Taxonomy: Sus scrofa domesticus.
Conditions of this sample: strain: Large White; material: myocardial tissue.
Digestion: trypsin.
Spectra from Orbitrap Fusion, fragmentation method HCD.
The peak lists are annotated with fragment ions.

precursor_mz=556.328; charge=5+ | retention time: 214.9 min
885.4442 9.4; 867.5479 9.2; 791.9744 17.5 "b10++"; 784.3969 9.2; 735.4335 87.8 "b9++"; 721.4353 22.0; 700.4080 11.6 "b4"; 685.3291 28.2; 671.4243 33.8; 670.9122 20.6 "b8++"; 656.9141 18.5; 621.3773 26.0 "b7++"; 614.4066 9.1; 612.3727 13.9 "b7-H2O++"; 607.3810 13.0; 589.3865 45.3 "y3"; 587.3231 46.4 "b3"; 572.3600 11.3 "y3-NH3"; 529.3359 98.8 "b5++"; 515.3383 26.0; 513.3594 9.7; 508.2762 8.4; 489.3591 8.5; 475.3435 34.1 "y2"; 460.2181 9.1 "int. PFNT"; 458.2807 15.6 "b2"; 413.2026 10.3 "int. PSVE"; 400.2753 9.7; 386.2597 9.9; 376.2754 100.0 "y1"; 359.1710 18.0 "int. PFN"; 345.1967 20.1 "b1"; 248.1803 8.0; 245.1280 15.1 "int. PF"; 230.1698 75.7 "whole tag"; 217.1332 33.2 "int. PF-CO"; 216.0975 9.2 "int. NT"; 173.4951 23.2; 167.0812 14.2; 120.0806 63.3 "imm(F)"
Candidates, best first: {"[TMT6plex]-DIEIK[TMT6plex]PSVELPFNTFNVK[TMT6plex]": 0.99}
PTMs: a TMT 6/10/11-plex tag on the N-terminus, a TMT 6/10/11-plex tag on K5 and a TMT 6/10/11-plex tag on K18; Formula: C121[13C]12H212N25[15N]3O35; Stretches of unproven order: P6-S7, P11-F15
Further peaks fit a co-eluting peptide: [TMT6plex]-VALTGLTVAEYFR, 3+, precursor 556.99. Ions: 400.2753 (b2); 513.3594 (b3); 614.4066 (b4); 671.4243 (b5); 685.3291 (y5); 784.3969 (y6); 885.4442 (y7)